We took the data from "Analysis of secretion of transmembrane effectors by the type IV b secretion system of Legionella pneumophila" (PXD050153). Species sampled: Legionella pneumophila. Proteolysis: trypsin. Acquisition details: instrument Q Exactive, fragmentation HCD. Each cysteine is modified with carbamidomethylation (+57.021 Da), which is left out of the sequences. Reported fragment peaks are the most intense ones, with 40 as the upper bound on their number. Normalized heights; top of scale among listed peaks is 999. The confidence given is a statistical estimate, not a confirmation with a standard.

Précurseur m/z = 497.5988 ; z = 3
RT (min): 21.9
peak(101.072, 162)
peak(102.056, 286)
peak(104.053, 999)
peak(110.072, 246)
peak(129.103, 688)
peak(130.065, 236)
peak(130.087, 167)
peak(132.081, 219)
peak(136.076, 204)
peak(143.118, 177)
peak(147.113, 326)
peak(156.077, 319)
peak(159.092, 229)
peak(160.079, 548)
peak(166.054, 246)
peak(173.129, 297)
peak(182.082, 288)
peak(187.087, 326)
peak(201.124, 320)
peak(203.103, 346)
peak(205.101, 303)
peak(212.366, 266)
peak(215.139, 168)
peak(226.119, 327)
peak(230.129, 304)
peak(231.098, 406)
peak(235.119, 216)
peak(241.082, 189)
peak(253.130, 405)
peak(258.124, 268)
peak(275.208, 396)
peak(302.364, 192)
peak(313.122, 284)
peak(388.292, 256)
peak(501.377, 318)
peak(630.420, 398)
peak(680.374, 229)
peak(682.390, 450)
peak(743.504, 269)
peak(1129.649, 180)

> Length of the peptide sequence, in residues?
Residue count: 12.

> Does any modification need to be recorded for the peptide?
The answer is no.

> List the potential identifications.
MTEEEQLEIIKK - 99%

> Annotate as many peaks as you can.
101.072 [imm(Q)], 102.056 [imm(E)], 104.053 [imm(M)], 129.103 [y(1)-H2O], 130.087 [y(1)-NH3], 147.113 [y(1)], 205.101 [a(2)], 275.208 [y(2)], 388.292 [y(3)], 501.377 [y(4)], 630.420 [y(5)], 680.374 [y(11)++], 743.504 [y(6)], 1129.649 [y(9)]

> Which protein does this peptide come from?
Ancillary SecYEG translocon subunit (C3928_07775, A0A2S6EZQ6), residues 5 to 16; the same sequence is also encoded elsewhere (other genes: 3).

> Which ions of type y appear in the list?
y1, y2, y3, y4, y5, y6, y9 and y11.

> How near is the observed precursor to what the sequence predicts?
The error is +3.2 ppm, given a calculated m/z of 497.5972.